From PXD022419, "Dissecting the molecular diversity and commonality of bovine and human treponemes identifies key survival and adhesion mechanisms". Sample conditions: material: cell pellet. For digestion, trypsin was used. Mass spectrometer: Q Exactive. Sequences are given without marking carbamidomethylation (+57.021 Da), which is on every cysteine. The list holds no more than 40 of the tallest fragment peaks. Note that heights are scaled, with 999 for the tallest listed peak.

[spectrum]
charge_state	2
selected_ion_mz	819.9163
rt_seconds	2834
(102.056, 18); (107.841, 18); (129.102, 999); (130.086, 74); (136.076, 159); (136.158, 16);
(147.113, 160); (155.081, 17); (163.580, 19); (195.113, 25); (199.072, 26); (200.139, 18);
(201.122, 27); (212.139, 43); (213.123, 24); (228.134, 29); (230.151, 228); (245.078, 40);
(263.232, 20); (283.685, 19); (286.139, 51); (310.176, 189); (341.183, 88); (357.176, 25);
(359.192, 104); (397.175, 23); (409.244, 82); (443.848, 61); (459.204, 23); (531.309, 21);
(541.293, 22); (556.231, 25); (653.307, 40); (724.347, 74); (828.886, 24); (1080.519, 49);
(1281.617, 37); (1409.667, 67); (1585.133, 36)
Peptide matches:
1) TKESIENLADEVYK (confidence 99%)
Modified residues: none
Chemical formula: C71H115N17O27
Monoisotopic mass: 1637.8148 Da
Precursor error: +2.0 ppm
Share of listed intensity explained: 86%
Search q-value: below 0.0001
Measured neutral mass: 1637.818 Da
Matched peaks: y1 147.113, y2 310.176, y3 409.244, y5 653.307, y6 724.347, y9 1080.519, y12 1409.667, b2 230.151, b3 359.192, y1-H2O 129.102, y1-NH3 130.086, b2-H2O 212.139, b2-NH3 213.123, b3-H2O 341.183, b5-H2O 541.293, NL-CO internal 200.139, SI internal 201.122, NL internal 228.134, DE internal 245.078, IEN internal 357.176, ESIE internal 459.204, immonium E 102.056, immonium Y 136.076